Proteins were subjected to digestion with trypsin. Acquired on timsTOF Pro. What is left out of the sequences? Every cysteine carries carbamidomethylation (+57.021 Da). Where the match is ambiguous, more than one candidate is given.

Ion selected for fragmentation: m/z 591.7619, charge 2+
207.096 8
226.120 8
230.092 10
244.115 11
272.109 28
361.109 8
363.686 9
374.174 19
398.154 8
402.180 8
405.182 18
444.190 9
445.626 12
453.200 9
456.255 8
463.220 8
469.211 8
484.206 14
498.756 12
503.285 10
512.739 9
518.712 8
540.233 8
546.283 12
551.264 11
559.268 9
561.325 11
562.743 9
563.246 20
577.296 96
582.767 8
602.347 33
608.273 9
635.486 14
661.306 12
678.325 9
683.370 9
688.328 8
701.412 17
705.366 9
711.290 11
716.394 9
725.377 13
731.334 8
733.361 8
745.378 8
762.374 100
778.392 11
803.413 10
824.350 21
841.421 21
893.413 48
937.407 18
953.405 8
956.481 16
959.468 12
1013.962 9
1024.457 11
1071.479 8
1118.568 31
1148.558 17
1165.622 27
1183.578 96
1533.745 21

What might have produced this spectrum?
GTMMGQPFEGK (confidence 0.90)

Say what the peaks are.
577.296	y5
705.366	y6
762.374	y7
893.413	y8
1024.457	y9
512.739	y9++
563.246	y10++
463.220	y4-NH3
688.328	y6-NH3
272.109	b3-H2O
582.767	prec-H2O++

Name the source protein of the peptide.
DUF1579 domain-containing protein (SAMN05444388_108153, A0A1M5RHS4), residues 113 to 123.

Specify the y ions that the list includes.
y5, y6, y7, y8, y9 and y10.

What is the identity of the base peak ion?
The signal at m/z 762.374 corresponds to y7, namely the last 7 residues (GQPFEGK), charge 1+.